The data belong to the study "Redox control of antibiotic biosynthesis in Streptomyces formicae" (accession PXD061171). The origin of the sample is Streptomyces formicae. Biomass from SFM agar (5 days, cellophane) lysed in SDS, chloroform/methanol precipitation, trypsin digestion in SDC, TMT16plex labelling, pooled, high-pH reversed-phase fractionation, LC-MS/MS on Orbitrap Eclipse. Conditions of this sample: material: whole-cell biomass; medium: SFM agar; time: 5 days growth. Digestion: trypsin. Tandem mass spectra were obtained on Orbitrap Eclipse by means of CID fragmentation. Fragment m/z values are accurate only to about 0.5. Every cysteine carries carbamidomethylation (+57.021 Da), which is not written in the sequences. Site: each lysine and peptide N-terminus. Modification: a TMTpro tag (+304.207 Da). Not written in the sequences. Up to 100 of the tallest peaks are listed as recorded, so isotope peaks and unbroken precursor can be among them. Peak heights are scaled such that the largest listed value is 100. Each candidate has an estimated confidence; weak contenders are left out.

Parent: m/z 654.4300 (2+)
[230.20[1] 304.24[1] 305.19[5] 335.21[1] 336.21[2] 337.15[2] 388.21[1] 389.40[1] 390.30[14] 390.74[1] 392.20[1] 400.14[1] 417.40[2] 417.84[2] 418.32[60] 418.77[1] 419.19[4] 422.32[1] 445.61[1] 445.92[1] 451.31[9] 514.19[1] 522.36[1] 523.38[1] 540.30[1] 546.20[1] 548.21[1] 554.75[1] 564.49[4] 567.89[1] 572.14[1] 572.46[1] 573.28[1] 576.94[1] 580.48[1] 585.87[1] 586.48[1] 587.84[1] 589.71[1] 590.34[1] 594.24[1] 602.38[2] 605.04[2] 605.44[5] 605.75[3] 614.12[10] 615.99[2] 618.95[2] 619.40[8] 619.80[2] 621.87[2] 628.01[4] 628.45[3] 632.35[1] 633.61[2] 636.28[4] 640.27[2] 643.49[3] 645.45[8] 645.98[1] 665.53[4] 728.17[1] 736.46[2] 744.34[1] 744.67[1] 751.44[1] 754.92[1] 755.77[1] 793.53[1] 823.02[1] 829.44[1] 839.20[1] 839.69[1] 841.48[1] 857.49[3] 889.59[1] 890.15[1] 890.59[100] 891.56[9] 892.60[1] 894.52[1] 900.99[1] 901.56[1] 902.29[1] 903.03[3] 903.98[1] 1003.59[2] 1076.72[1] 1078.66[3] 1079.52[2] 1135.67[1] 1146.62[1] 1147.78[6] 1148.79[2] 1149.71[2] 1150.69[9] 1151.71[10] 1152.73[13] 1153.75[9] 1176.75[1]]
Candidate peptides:
* LPGATLK | confident
Elemental formula: C48[13C]14H108N10[15N]4O15
Theoretical neutral mass: 1306.8470 Da
Error: -1.2 ppm
Bond coverage: 5 of 6
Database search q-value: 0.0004
Protein's organism: Streptomyces formicae
Precursor neutral mass: 1306.845 Da
Fragment assignments:
| m/z | ion |
|---|---|
| 451.31 | y1 |
| 564.49 | y2 |
| 665.53 | y3 |
| 736.46 | y4 |
| 890.59 | y6 |
| 418.32 | b1 |
| 643.49 | b4 |
| 857.49 | b6 |
| 390.30 | a1 |
| 645.45 | parent-18^2+ |
| 891.56 | y6 iso1 |